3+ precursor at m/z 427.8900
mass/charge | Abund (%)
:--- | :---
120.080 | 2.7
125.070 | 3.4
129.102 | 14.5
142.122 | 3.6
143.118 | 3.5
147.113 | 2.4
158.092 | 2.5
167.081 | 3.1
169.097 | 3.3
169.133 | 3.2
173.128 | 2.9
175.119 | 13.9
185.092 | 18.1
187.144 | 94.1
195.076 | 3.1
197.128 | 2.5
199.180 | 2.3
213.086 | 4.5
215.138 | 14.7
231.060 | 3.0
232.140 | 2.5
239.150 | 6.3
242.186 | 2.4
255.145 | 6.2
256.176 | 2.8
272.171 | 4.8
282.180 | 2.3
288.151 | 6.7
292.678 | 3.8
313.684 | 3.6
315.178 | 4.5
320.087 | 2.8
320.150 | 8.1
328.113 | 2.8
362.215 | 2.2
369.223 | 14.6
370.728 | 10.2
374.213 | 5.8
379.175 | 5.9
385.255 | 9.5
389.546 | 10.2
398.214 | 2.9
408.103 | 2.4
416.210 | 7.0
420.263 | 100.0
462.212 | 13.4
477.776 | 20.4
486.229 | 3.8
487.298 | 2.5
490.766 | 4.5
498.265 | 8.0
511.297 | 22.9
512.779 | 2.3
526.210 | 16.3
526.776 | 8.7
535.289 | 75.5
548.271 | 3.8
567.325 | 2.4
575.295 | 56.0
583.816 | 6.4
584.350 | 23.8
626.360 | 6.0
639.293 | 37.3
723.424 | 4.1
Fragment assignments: y1 (175.119), y3 (374.213), y4 (487.298), y5 (584.350), y5^2 (292.678), y6^2 (370.728), y7^2 (420.263), y8^2 (477.776), y9^2 (535.289), y10^2 (583.816), y10^3 (389.546), b2 (213.086), b3 (328.113), y1-NH3 (158.092), y5-NH3 (567.325), y6-NH3 (723.424), y6-NH3^2 (362.215), y9-NH3^2 (526.776), b2-H2O (195.076), a2 (185.092), int(N(+0.98)D) (231.060), int(VR) (256.176), int(N(+0.98)DVR) (486.229)
Rank 1: DPN(+0.98)DVRPIQAR
Posterior probability: 99%
Lower-ranked matches: none in contention
Chemical formula: C53H88N18O19 | Theoretical neutral mass: 1280.6473 Da | Precursor error: +0.7 ppm | Share of listed intensity explained: 44% | From protein: Pinin (PNN, Q9H307) | Location: 33-43 | Taxon: Homo sapiens | Stretches of unproven order: Q9-A10

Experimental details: Taxonomy: Homo sapiens. Sample details: clinical group: histologically normal; time: adult; material: B cells; extract: basic reversed-phase peptide fractionation; method: basic reversed-phase fractionation, LTQ Orbitrap Elite; fraction: 14. enzyme=trypsin. How were the ions fragmented? By HCD.